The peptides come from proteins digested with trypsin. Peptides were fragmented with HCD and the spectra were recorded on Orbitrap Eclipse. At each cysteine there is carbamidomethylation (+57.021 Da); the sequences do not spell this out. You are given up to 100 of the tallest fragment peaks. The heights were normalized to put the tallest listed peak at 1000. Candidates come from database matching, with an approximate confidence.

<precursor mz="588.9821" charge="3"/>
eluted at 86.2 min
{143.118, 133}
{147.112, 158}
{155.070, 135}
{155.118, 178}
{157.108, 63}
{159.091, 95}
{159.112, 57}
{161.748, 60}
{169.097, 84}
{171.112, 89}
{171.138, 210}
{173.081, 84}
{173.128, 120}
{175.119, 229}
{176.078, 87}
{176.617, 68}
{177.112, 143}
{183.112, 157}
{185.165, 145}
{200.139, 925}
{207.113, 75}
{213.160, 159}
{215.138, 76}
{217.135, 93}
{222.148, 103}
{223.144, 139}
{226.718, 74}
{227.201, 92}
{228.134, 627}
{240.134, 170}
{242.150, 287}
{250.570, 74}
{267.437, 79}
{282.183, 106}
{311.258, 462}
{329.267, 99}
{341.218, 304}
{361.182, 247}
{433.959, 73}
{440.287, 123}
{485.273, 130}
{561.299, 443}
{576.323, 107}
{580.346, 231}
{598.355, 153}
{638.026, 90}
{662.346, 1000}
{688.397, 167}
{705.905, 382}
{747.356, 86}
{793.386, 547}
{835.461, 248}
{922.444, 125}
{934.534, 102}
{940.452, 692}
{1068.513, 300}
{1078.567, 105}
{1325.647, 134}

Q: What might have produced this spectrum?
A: NIIVSAVQFMTSIGER
ID confidence: 99%
Other possibilities: none in contention

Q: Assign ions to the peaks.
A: int AV-CO at 143.118, y1-H2O at 157.108, int AV at 171.112, y1 at 175.119, int IV-CO at 185.165, a2 at 200.139, int IV at 213.160, b2 at 228.134, b3 at 341.218, y3 at 361.182, b4 at 440.287, y5 at 561.299, b6-H2O at 580.346, b6 at 598.355, y6 at 662.346, y7 at 793.386, y8-H2O at 922.444, y8 at 940.452, y9 at 1068.513, y12 at 1325.647

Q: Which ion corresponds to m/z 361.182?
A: mz=361.182; ion=y3; description=the last 3 residues (GER), charge 1+

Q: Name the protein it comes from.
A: E3 ubiquitin-protein ligase listerin (Ltn1, Q9VW09), residues 1175 to 1190.

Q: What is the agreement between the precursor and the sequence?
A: Computed m/z 588.9819, giving +0.3 ppm error.

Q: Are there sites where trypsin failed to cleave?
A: No.